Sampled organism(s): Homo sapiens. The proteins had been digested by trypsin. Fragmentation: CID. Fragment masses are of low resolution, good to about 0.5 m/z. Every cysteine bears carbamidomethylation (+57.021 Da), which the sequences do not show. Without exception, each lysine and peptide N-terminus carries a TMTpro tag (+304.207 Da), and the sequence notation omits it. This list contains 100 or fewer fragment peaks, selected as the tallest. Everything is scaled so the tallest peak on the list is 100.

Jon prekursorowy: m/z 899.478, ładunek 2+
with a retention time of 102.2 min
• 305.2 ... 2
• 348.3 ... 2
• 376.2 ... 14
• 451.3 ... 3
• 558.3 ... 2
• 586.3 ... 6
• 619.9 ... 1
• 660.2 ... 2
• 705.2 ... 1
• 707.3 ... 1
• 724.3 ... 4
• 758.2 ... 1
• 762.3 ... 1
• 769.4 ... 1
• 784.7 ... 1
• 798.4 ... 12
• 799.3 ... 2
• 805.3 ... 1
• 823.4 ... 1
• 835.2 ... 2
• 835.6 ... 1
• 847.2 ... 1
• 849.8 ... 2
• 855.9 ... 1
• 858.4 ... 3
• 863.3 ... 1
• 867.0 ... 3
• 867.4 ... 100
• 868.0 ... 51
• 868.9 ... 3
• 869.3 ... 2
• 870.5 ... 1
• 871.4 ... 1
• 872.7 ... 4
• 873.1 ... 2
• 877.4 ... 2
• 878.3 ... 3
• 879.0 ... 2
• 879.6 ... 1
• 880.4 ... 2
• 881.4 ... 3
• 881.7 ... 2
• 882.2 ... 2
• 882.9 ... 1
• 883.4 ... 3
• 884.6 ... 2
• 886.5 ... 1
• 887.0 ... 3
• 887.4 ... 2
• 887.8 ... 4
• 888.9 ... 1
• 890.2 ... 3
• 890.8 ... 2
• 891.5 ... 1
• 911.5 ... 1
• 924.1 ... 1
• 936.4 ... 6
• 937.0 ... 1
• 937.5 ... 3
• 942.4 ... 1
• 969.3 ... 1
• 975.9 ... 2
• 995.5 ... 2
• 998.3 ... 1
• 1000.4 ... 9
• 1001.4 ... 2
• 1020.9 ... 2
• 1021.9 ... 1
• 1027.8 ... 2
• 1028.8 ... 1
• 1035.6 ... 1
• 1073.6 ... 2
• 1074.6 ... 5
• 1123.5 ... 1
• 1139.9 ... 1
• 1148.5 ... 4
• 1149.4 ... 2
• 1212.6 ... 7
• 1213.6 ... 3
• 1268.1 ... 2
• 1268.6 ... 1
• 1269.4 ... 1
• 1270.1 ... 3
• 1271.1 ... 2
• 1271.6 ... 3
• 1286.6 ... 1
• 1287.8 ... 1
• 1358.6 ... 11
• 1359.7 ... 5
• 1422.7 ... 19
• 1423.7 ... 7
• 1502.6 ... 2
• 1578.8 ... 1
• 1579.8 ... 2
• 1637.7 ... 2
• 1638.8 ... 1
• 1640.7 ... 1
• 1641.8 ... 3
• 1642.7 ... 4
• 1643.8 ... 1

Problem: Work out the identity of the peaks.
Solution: 348.3 = a1 | 376.2 = b1 | 586.3 = b3 | 724.3 = y6 | 798.4 = b5 | 799.3 = b5 M+1 | 1000.4 = y8 | 1001.4 = y8 M+1 | 1074.6 = b7 | 1212.6 = y10 | 1213.6 = y10 M+1 | 1358.6 = b10-17 | 1359.7 = b10-17 M+1 | 1422.7 = y12 | 1423.7 = y12 M+1

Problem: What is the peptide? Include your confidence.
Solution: APLPDLYPFGTM[Oxidation]R (99%)